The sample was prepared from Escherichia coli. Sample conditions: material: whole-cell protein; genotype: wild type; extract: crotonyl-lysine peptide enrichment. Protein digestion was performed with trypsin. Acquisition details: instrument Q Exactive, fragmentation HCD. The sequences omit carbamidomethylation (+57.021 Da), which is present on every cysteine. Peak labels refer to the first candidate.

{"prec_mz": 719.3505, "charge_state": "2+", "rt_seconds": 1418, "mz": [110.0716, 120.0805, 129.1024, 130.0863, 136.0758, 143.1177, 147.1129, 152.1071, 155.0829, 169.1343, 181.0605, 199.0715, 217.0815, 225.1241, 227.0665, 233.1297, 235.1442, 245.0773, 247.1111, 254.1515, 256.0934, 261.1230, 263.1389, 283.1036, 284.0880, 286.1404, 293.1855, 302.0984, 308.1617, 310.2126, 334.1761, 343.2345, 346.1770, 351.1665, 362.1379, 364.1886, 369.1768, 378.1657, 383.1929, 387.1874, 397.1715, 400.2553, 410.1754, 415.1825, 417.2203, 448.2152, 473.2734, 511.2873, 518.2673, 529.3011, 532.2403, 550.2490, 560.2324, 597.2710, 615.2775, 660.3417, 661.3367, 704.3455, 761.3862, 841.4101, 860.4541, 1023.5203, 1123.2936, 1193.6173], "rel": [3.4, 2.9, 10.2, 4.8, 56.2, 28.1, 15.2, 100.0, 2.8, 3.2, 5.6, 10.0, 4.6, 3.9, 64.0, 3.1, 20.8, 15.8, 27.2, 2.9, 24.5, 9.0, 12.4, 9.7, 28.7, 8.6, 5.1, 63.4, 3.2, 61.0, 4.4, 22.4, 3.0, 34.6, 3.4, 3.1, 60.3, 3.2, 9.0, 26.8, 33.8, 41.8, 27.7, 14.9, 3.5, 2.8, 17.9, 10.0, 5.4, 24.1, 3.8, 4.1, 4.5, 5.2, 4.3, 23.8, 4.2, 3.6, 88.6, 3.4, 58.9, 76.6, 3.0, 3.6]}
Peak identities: 761.39 (y6), 1023.52 (y8), 227.07 (b2-H2O), 302.10 (b3), 860.45 (y7), 136.08 (imm. Y), 400.26 (y3), 397.17 (b4-H2O), 284.09 (b3-H2O), 387.19 (a4), 529.30 (y4), 660.34 (y5), 343.23 (y2), 235.14 (int. YV-CO), 245.08 (b2), 147.11 (y1), 415.18 (b4), 263.14 (int. YV), 129.10 (y1-H2O), 511.29 (y4-H2O), 383.19 (int. EGK(cr)), 286.14 (int. DGI), 130.09 (y1-NH3), 217.08 (a2), 560.23 (b5-H2O), 334.18 (int. GIY), 1193.62 (y10), 362.14 (int. TME), 364.19 (int. YVT), 346.18 (int. YVT-H2O), 254.15 (int. GK(cr))
Best candidate: EDGIYVTMEGK(cr)K
Confidence: 0.99
Alternative assignments: none
PTMs: crotonylation on K11
Chemical formula: C63H100N14O22S
Monoisotopic mass: 1436.6857 Da
Precursor error: +0.5 ppm
Share of listed intensity explained: 61%
Source protein: Dihydrolipoyl dehydrogenase (lpdA, P0A9P2)
Residues: 245-256